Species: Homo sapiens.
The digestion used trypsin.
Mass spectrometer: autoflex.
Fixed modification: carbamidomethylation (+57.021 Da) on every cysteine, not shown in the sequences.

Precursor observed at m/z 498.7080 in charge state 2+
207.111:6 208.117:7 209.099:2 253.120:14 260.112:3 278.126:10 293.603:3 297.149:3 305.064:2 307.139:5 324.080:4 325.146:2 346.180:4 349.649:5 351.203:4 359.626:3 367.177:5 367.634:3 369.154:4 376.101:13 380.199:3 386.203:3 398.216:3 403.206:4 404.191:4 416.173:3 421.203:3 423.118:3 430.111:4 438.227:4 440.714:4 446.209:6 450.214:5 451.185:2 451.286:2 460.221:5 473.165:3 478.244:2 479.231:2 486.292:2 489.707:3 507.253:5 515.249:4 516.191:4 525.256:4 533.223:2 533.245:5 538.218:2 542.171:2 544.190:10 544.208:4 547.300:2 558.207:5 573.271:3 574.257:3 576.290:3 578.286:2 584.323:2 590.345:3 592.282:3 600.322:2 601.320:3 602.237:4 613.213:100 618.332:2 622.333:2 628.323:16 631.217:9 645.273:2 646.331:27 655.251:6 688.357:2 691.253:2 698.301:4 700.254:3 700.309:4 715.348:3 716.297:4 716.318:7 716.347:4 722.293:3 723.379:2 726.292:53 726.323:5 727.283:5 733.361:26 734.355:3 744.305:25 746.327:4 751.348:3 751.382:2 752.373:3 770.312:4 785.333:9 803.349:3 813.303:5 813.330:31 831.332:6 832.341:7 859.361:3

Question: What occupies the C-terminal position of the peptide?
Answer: Phenylalanine, i.e. F.

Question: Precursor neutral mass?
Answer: 995.401 Da, which is the difference m/z − 1.00728 multiplied by 2.

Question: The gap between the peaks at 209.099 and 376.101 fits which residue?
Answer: For a gap of 167.002, the match is serine (S) with phosphorylation, with residue mass 166.998.

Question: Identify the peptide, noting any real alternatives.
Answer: AHS[Phospho]PASLSF, near certain, 99%

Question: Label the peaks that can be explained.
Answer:
b2 209.099
y2 253.120
b3-H3PO4 278.126
internal-HS[Phospho] 305.064
b3 376.101
b8^2 416.173
b5-H3PO4 446.209
parent-H2O^2 489.707
a5 516.191
b6-H3PO4 533.245
b5 544.190
b6-H2O 613.213
b6 631.217
b7-H3PO4 646.331
b7-H2O 726.292
b8-H3PO4 733.361
b7 744.305
y7-H2O 770.312
b8-H2O 813.330
b8 831.332

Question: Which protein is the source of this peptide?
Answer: Protein mono-ADP-ribosyltransferase PARP4 (PARP4, Q9UKK3), residues 1333 to 1341.

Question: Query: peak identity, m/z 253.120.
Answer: m/z 253.120 is labelled y2, which refers to the last 2 residues (SF), charge 1+.